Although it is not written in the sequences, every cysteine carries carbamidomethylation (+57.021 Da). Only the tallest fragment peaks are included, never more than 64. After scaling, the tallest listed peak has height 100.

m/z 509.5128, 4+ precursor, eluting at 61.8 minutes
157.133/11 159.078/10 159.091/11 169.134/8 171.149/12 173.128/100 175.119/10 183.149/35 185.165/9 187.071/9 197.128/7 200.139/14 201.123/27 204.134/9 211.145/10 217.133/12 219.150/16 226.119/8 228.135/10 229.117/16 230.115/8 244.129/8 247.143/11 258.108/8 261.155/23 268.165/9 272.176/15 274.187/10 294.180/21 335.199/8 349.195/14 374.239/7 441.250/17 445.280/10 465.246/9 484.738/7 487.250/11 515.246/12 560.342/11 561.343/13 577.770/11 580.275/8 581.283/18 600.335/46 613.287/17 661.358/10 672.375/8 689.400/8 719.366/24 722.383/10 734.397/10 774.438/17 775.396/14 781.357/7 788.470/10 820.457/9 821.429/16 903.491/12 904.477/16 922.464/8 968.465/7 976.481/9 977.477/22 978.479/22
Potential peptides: {"LKETGAPIAGEM(ox)SGHVFFK": "almost certain"}
PTMs: oxidation on M12 | Molecular formula: C92H143N23O27S | Mass error: -1.2 ppm | Share of listed intensity explained: 23% | Bonds covered: 9 of 18 | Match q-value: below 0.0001 | From protein: Phosphomannomutase (cpsG, Q1LJT7) | Protein's organism: Cupriavidus metallidurans | Precursor neutral mass: 2034.022 Da
Assignments:
600.335 → b6+
294.180 → y2+
581.283 → b17+++
613.287 → y11++
441.250 → y3+
821.429 → y7+
349.195 → b7++
577.770 → y10++
734.397 → y6+
230.115 → int TGA
226.119 → int GAP
258.108 → int AGE
484.738 → y8++
968.465 → y8+

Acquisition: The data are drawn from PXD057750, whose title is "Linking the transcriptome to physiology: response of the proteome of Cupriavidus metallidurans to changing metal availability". Source organism: Cupriavidus metallidurans CH34. Recorded for this sample: medium: Tris-buffered mineral salt medium with sodium gluconate. Digestion protease: trypsin. Fragmentation was carried out by HCD, with Orbitrap Exploris 480 as the instrument.